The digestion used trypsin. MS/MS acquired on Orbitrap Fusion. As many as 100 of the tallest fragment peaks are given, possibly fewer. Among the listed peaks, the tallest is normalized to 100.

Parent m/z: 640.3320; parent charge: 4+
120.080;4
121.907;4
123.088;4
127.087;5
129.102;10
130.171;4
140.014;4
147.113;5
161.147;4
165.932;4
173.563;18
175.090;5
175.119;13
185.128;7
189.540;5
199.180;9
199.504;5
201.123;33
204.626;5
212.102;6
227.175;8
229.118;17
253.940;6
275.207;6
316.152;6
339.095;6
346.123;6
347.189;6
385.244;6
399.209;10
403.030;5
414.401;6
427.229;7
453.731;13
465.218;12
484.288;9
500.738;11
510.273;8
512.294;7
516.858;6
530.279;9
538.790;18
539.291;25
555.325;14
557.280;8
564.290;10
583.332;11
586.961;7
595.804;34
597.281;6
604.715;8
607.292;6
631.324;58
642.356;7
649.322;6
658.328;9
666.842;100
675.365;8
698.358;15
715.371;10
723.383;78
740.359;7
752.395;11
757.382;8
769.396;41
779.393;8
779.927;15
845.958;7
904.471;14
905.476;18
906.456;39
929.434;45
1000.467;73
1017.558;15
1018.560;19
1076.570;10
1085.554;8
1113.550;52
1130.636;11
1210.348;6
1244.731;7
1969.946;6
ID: VRDLASDGDALLAAGNLHADALSHR 0.99
Modifications: none
Precursor error: -0.3 ppm
Backbone bonds with an ion: 18 of 24
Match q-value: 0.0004
Observed mass: 2557.299 Da
Order not fixed by the main ion series: V1-L4, G8-D9, G15-N16, S23-H24
Fragment annotation: b2-NH3^2+ (120.08); y1 (175.12); internal LA (185.13); internal LL-CO (199.18); internal LS (201.12); internal LL (227.18); y3 (399.21); y8^2+ (453.73); b9^2+ (465.22); b4 (484.29); b10^2+ (500.74); y9^2+ (510.27); y4 (512.29); b5 (555.33); b11^2+ (557.28); y5 (583.33); y11^2+ (595.80); y12^2+ (631.32); b6 (642.36); y13-NH3^2+ (658.33); y13^2+ (666.84); y6 (698.36); y14^2+ (723.38); b7-NH3 (740.36); b7 (757.38); y7 (769.40); y15^2+ (779.93); y8 (906.46); b9 (929.43); b10 (1000.47); y22-H2O^2+ (1085.55); b11 (1113.55)
Probable co-eluting peptide: VEESEVIIITQGEVDKK (3+), giving y1 (147.11); b2 (229.12); y2 (275.21); y6 (675.37); y8 (904.47); y9 (1017.56); y10 (1130.64)